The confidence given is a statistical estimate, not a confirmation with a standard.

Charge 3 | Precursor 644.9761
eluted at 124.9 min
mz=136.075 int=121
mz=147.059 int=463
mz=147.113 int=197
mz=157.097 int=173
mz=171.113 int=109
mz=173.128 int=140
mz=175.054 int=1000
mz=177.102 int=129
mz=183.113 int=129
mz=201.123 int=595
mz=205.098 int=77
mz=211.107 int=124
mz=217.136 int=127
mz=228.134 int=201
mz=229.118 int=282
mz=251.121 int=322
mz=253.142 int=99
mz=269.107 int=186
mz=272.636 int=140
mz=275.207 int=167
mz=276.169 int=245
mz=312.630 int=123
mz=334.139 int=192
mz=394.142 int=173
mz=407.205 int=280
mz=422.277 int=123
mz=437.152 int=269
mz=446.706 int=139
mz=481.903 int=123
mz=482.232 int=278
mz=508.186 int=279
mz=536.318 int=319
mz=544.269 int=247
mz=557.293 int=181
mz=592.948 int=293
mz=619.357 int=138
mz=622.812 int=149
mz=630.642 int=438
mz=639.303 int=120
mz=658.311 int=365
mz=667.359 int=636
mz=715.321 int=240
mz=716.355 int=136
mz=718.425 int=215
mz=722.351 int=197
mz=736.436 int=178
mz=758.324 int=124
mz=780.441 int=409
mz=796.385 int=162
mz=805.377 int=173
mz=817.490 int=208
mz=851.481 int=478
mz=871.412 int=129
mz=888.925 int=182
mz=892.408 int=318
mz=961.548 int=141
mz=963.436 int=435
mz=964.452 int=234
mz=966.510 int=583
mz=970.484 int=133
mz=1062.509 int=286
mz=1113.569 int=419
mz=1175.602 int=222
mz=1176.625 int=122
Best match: (carb)-IGFEHMIVASFNHMTR
Certainty: 0.70
Fragment ions: {"y8+": 963.436, "y5+": 658.311, "y7+": 892.408, "y15+++": 592.948, "y9+": 1062.509, "y3+": 407.205, "y8++": 482.232, "y4+": 544.269, "y2+": 276.169, "y10+": 1175.602, "y12++": 722.351, "int GFE": 334.139, "y15++": 888.925, "b1+": 157.097, "y6+": 805.377, "y4++": 272.636, "y7++": 446.706, "b8+": 970.484, "b7+": 871.412, "b6+": 758.324, "prec-NH3+++": 639.303}

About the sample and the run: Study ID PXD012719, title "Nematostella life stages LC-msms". The sample is from Nematostella vectensis. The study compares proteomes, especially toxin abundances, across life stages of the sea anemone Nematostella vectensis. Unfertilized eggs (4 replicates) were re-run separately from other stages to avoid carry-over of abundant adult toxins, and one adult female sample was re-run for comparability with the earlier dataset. For digestion, trypsin was used. Precursors were fragmented using HCD; instrument: Q Exactive.